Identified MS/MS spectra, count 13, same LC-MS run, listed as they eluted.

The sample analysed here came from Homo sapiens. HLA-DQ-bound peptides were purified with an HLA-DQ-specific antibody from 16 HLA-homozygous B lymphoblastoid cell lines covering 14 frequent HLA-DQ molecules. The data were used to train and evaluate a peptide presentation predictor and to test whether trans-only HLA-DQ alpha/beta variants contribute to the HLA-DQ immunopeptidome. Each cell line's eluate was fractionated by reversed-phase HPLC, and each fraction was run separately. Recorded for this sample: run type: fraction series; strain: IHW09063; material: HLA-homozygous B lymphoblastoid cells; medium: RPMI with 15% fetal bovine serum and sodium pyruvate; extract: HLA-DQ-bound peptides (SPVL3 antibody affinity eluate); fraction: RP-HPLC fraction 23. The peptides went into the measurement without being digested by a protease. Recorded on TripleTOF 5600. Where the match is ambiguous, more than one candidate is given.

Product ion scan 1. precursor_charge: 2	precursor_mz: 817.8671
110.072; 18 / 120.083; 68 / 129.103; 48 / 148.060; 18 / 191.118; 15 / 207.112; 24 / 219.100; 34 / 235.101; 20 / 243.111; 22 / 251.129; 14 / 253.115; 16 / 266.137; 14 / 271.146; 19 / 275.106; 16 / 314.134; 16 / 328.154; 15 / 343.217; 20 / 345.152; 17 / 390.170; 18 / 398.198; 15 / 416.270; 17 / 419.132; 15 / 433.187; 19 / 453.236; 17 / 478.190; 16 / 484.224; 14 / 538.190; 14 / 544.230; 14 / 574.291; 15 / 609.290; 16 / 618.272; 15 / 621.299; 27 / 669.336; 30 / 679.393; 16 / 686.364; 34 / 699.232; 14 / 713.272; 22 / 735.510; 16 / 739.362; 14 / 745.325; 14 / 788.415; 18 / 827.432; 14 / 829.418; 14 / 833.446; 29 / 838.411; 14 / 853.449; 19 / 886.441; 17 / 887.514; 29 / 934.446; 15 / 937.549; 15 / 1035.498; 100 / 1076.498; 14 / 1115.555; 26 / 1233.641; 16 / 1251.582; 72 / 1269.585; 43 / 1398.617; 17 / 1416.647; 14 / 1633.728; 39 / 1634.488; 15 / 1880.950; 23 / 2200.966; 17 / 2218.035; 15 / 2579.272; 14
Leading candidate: KMALNQFSDM(ox)SFAE (confidence 90%)
Fragment matches: 1035.498 [b9], 1251.582 [b11-H2O], 120.083 [immonium F], 1269.585 [b11], 686.364 [b6], 219.100 [y2], 669.336 [b6-NH3], 833.446 [b7], 243.111 [b2-NH3], 148.060 [y1], 1398.617 [b12-H2O], 1416.647 [b12]

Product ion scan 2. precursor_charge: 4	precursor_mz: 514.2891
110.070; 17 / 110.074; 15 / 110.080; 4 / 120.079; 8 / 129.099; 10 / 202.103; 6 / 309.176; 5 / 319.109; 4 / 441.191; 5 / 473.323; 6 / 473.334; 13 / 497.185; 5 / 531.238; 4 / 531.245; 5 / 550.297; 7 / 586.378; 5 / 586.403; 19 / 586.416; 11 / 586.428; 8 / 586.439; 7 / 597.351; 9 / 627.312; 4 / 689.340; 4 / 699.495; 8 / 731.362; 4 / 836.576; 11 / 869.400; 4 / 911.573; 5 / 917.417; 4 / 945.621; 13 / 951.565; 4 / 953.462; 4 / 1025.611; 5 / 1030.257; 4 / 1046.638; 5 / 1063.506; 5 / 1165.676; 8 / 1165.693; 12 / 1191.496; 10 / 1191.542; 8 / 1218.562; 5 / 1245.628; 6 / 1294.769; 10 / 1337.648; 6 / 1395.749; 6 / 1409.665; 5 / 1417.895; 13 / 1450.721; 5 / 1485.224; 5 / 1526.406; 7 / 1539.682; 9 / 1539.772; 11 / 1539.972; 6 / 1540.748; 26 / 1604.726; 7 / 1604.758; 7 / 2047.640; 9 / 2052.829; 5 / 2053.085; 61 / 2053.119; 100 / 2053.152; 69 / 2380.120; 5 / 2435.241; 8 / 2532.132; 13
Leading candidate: HQPFLHETLDHLIKGRL (confidence 90%)
Fragment matches: 586.403 [y5], 110.070 [immonium H], 1165.693 [y10], 836.576 [y7], 1294.769 [y11], 120.079 [immonium F], 699.495 [y6], 1337.648 [b11-H2O], 473.323 [y4], 1218.562 [b10], 1450.721 [b12-H2O], 1046.638 [y9-H2O], 951.565 [y8]

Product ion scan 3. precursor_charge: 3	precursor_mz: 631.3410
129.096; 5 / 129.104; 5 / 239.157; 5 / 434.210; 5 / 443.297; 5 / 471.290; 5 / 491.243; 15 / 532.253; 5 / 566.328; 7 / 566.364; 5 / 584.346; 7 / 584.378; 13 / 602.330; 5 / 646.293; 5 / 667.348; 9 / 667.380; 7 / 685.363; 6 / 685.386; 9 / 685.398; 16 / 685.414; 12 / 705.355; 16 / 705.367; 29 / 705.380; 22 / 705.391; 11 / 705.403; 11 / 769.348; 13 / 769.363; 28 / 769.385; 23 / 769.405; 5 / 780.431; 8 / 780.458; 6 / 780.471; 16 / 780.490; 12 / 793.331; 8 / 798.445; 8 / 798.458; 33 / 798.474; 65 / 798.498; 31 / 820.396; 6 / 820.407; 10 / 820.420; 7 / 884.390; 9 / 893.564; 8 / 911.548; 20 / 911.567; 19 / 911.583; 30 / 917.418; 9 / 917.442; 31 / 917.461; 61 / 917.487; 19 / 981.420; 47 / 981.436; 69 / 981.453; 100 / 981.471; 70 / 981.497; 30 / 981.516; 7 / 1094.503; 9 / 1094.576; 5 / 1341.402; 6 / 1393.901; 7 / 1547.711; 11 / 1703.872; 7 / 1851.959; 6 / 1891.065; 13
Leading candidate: VDLKQTIIPDYRNM(ox)IG (confidence 90%)
Fragment matches: 981.453 [y8], 798.474 [b7], 917.442 [y8-CH4SO], 705.367 [y6-CH4SO], 769.363 [y6], 911.548 [b8], 491.243 [y8²⁺], 884.390 [y7], 685.386 [b6], 1094.503 [y9], 893.564 [b8-H2O], 793.331 [int. PDYRNM(ox)], 1703.872 [b14], 667.380 [b6-H2O], 584.346 [b5], 566.328 [b5-H2O], 820.396 [y7-CH4SO], 780.458 [b7-H2O], 434.210 [int. YRN], 646.293 [int. PDYRN], 532.253 [int. PDYR], 471.290 [int. LKQT]

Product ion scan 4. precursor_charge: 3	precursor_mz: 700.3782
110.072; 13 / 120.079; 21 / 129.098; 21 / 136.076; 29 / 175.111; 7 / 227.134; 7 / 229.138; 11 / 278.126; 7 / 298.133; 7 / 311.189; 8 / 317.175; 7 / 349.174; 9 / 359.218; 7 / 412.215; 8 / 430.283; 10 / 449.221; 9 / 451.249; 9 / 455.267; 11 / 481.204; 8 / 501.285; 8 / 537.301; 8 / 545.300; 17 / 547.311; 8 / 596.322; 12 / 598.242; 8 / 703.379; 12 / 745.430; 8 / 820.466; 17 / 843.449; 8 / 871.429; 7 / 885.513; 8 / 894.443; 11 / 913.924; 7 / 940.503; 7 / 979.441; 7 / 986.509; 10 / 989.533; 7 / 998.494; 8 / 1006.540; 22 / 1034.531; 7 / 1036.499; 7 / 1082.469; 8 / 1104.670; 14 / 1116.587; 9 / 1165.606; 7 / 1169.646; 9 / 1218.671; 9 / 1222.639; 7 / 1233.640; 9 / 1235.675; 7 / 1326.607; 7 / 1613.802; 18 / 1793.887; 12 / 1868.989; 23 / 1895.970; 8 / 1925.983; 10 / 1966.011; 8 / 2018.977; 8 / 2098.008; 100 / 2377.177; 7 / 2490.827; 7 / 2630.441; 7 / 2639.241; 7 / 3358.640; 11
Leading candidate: KPSINYYQVADFKDALAR (confidence 90%)
Fragment matches: 136.076 [immonium Y], 1006.540 [y9], 120.079 [immonium F], 545.300 [y5], 820.466 [y7], 703.379 [b6], 229.138 [y2-NH3], 430.283 [y4], 1233.640 [y11], 412.215 [int. PSIN], 989.533 [y9-NH3]

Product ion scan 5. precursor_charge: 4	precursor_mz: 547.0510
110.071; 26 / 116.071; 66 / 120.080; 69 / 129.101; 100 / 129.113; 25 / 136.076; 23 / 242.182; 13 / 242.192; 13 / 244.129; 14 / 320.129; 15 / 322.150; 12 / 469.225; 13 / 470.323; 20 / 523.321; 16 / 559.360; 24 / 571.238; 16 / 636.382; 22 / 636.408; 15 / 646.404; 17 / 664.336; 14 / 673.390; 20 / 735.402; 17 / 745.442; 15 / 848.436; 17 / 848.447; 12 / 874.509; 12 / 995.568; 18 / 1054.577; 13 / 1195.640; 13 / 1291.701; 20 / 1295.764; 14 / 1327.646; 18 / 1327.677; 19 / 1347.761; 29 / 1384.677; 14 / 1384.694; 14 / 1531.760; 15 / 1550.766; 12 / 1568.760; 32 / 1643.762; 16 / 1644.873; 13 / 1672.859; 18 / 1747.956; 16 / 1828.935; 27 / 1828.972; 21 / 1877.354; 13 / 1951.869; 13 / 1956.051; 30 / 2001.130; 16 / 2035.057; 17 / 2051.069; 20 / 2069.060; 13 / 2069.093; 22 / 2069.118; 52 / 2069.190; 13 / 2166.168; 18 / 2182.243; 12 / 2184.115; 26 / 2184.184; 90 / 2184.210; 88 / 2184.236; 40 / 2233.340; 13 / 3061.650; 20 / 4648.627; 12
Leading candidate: SPHGKDLLFKDSADGFLKIP (confidence 90%)
Fragment matches: 120.080 [immonium F], 116.071 [y1], 1568.760 [b15], 1828.935 [b17], 110.071 [immonium H], 470.323 [y4], 995.568 [b9], 735.402 [b7], 2001.130 [y18], 320.129 [int. DGF], 1550.766 [b15-H2O], 848.447 [b8], 322.150 [b3]

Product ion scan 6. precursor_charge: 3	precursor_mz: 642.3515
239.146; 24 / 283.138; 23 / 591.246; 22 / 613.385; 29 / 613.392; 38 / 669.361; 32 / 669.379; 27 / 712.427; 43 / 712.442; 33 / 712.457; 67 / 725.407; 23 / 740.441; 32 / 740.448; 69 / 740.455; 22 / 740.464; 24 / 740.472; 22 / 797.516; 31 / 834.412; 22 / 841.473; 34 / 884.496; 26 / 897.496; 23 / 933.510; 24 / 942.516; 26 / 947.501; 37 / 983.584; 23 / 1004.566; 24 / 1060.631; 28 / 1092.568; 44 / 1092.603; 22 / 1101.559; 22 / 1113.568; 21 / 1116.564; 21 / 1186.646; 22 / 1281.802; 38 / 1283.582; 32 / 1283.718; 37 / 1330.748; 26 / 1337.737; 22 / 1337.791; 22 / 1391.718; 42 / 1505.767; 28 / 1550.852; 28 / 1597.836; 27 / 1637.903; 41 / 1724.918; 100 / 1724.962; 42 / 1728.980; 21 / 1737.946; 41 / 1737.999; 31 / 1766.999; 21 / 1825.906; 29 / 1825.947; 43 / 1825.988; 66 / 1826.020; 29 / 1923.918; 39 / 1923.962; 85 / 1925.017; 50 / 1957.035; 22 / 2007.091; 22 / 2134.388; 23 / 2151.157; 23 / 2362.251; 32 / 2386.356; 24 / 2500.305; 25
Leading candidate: VTSSNVGYLAHAIHQVTK (confidence 90%)
Fragment matches: 1724.918 [y16], 1925.017 [precursor], 1825.947 [y17], 1637.903 [y15], 669.361 [y12²⁺], 1550.852 [y14], 933.510 [y8], 1004.566 [y9], 725.407 [y6], 1337.737 [y12]

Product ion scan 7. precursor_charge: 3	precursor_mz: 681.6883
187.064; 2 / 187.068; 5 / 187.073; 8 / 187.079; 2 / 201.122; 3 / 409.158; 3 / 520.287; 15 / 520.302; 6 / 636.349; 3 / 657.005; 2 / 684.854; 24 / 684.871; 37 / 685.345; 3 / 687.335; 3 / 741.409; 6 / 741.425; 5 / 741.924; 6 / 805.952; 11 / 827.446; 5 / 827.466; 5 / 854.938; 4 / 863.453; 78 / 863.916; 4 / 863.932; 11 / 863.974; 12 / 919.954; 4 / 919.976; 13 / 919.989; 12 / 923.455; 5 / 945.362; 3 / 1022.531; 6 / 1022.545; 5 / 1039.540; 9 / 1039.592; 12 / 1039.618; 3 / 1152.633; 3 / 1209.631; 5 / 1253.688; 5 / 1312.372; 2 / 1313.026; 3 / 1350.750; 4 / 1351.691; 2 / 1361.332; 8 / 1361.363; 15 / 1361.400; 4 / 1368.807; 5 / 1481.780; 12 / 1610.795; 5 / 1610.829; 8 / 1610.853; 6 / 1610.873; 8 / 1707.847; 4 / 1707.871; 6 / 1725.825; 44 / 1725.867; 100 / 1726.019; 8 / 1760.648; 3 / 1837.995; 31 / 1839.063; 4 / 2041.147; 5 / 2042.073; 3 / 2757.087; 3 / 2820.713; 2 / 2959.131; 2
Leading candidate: VPGRRASLSDLTDLEDIEG (confidence 90%)
Fragment matches: 1725.867 [b16], 863.453 [b16²⁺], 684.871 [b13²⁺], 520.287 [b10²⁺], 919.989 [b17²⁺], 1481.780 [b14], 805.952 [b15²⁺], 1039.540 [b10], 187.073 [y2-H2O], 1707.871 [b16-H2O], 1022.531 [b10-NH3], 1610.853 [b15], 741.409 [b14²⁺], 1253.688 [b12], 854.938 [b16-NH3²⁺], 1350.750 [b13-H2O], 201.122 [int. SL], 1152.633 [b11], 1351.691 [b13-NH3]

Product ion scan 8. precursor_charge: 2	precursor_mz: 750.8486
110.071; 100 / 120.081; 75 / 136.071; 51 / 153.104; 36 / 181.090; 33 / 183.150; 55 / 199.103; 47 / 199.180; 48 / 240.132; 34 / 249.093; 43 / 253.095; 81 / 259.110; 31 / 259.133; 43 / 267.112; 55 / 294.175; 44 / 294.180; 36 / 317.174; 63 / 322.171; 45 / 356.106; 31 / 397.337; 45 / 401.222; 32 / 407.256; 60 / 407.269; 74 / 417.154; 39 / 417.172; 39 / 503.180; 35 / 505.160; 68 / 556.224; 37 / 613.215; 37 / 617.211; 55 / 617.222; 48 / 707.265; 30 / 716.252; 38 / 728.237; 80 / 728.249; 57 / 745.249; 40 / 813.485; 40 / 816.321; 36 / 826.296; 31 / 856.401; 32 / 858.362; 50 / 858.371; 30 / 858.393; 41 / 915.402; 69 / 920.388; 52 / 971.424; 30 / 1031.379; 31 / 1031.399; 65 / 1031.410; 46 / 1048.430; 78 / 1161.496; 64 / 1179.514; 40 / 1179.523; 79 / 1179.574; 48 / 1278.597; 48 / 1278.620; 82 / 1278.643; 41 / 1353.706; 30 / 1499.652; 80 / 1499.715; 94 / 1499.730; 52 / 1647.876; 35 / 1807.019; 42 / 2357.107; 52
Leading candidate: EPIIQNFCHDVAD (confidence 90%)
Fragment matches: 110.071 [immonium H], 1179.523 [b10-H2O], 1048.430 [y9], 120.081 [immonium F], 1161.496 [y10], 920.388 [y8], 1278.597 [b11-H2O], 199.103 [a2], 322.171 [b3-H2O], 556.224 [y5], 1031.379 [y9-NH3], 356.106 [int. CHD]

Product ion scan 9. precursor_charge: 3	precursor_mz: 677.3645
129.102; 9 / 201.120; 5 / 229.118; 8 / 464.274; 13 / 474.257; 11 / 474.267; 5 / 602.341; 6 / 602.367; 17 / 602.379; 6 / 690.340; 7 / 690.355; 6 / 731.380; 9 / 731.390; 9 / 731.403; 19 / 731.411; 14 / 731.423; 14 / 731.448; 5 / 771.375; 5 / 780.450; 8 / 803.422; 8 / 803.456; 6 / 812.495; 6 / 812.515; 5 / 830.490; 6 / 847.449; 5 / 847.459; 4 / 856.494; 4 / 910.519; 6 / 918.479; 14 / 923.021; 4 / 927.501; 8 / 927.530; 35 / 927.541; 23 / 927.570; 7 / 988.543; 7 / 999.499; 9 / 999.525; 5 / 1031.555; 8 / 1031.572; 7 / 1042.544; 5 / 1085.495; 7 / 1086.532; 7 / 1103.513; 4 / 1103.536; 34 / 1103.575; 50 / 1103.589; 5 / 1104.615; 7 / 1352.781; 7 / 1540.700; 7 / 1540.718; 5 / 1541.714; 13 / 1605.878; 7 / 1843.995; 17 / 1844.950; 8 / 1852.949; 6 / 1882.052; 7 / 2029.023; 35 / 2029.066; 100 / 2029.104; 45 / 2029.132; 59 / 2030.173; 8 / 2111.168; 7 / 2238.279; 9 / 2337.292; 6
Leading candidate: NADLFRGTLDPVEKALRD (confidence 90%)
Fragment matches: 927.530 [y8], 1103.536 [b10], 731.403 [y6], 602.367 [y5], 464.274 [y8²⁺], 229.118 [y4-NH3²⁺], 1844.950 [y16], 988.543 [b9], 1085.495 [b10-H2O], 1086.532 [b10-NH3], 830.490 [y7], 910.519 [y8-NH3], 474.267 [y4], 1042.544 [y9], 856.494 [y15-H2O²⁺], 923.021 [y16²⁺]

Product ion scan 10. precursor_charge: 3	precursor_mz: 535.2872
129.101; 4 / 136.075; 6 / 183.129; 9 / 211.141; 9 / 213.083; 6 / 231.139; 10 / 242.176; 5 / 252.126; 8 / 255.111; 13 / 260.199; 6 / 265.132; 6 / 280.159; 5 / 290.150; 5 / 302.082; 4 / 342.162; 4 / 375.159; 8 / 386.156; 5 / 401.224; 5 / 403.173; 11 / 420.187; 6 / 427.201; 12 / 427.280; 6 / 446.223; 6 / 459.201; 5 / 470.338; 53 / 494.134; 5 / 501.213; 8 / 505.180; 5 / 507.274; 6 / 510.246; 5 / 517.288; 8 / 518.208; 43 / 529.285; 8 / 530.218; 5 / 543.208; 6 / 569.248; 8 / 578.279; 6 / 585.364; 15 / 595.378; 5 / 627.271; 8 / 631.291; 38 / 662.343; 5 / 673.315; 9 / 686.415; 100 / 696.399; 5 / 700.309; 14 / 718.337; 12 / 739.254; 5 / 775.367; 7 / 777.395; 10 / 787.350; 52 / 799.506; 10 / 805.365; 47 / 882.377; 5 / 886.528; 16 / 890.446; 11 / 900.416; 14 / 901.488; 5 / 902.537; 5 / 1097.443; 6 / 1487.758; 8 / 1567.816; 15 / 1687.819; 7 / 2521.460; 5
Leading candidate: DRMDLSSITDPLIK (confidence 99%)
Fragment matches: 686.415 [y6], 470.338 [y4], 787.350 [b7-H2O], 805.365 [b7], 518.208 [b4], 631.291 [b5], 886.528 [y8], 585.364 [y5], 700.309 [b6-H2O], 900.416 [b8-H2O], 255.111 [b2-NH3], 718.337 [b6], 403.173 [b3], 799.506 [y7], 529.285 [precursor-H2O³⁺], 260.199 [y2], 510.246 [b9²⁺], 386.156 [b3-NH3], 129.101 [y1-H2O]

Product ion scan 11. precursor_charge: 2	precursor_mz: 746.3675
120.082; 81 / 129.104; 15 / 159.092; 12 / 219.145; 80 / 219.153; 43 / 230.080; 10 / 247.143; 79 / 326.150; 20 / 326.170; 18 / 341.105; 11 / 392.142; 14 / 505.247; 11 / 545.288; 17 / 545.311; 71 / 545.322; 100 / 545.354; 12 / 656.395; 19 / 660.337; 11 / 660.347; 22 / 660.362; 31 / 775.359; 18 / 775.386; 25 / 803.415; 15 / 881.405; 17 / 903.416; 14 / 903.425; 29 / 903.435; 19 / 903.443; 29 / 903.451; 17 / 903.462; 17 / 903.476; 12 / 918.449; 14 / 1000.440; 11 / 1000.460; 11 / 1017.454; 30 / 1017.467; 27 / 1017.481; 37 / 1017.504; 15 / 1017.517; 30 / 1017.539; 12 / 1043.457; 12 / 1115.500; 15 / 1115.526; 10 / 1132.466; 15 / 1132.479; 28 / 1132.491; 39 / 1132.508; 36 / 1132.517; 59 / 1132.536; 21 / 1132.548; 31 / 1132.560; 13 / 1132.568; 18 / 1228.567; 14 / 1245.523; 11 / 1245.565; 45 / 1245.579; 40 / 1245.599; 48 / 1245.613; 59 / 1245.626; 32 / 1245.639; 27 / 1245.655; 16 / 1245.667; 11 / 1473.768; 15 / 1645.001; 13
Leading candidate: FVIDNGADDWRIA (confidence 99%)
Fragment matches: 545.322 [y4], 120.082 [immonium F], 247.143 [b2], 219.153 [a2], 1245.579 [y11], 1017.481 [y9], 1132.508 [y10], 775.386 [y6], 660.347 [y5], 903.435 [y8], 1115.500 [b10-H2O], 1228.567 [y11-NH3], 159.092 [immonium W], 1000.440 [y9-NH3]

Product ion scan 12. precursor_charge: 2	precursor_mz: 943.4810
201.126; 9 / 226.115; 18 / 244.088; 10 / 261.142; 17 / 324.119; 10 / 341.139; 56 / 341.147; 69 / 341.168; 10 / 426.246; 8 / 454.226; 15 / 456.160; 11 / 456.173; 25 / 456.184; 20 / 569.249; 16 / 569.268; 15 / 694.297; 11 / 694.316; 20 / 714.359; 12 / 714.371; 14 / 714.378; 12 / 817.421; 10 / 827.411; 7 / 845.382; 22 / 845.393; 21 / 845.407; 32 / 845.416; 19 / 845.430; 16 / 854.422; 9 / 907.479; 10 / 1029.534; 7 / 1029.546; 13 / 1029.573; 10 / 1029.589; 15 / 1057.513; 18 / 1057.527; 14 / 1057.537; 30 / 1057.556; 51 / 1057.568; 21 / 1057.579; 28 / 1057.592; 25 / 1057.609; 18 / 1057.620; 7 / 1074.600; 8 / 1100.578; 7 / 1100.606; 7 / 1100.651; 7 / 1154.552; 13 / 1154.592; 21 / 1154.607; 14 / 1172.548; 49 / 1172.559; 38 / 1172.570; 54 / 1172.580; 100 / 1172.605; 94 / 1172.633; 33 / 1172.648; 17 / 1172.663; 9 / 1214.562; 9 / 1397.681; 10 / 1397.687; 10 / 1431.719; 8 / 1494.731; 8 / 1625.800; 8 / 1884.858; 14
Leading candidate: ESIRETEVIDPQDLLE (confidence 90%)
Fragment matches: 1172.580 [b10], 1057.556 [b9], 845.393 [b7], 261.142 [y2], 714.371 [y6], 1029.546 [a9], 1154.552 [b10-H2O], 1397.687 [b12], 1625.800 [b14], 1494.731 [b13-H2O], 827.411 [b7-H2O]

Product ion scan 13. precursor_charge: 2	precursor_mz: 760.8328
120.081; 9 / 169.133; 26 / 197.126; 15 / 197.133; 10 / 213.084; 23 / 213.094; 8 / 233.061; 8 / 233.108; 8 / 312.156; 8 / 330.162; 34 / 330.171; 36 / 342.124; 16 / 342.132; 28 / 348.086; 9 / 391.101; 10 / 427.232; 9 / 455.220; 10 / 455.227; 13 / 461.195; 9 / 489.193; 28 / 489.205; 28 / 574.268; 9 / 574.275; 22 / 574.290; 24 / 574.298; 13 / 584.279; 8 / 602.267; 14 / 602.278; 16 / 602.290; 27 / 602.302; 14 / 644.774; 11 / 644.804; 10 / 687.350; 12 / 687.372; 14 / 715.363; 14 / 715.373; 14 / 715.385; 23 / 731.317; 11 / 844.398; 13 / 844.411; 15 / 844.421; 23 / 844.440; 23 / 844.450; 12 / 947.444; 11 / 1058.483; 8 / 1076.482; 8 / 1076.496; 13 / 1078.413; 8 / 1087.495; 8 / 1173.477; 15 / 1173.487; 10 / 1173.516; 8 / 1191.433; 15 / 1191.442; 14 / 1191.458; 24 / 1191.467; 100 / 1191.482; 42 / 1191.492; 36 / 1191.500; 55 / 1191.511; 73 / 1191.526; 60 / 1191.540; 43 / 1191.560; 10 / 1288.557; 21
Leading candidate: LPDEFIECEDPVD (confidence 99%)
Fragment matches: 1191.492 [b10], 330.162 [y3], 574.290 [a5], 1288.557 [b11], 602.278 [b5], 1173.477 [b10-H2O], 844.411 [b7], 715.363 [b6], 687.372 [a6], 947.444 [b8], 455.220 [b4], 120.081 [immonium F], 312.156 [y3-H2O], 584.279 [b5-H2O], 1076.482 [b9], 1058.483 [b9-H2O], 233.108 [y2]